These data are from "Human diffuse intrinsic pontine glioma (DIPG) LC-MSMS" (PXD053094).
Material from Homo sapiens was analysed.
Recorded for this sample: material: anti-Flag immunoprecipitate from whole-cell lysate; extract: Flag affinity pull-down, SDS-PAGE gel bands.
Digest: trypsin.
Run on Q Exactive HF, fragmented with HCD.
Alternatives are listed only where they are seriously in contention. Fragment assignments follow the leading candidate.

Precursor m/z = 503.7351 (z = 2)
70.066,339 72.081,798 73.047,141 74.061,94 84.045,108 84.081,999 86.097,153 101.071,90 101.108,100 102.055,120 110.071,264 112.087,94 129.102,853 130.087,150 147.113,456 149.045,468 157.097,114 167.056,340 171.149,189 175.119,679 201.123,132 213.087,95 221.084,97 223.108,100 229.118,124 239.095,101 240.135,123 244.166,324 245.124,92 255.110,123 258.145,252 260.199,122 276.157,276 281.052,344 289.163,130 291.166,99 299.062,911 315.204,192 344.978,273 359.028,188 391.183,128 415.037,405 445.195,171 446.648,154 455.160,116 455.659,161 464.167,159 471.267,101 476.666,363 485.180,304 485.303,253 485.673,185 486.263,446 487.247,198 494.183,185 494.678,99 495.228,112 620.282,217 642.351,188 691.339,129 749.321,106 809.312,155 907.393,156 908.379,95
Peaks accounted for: 147.113 = y1, 620.282 = y5, 749.321 = y6, 907.393 = y8, 157.097 = b2, 258.145 = b3, 130.087 = y1-NH3, 445.195 = y8-H2O(2+), 240.135 = b3-H2O, 129.102 = a2, 72.081 = imm V, 74.061 = imm T, 84.045 = imm E-H2O, 84.081 = imm K-NH3, 101.071 = imm Q, 101.108 = imm K, 102.055 = imm E
Interpretation: VGTEC[Propionamide]GNQK - 70%
Precursor neutral mass: 1005.456 Da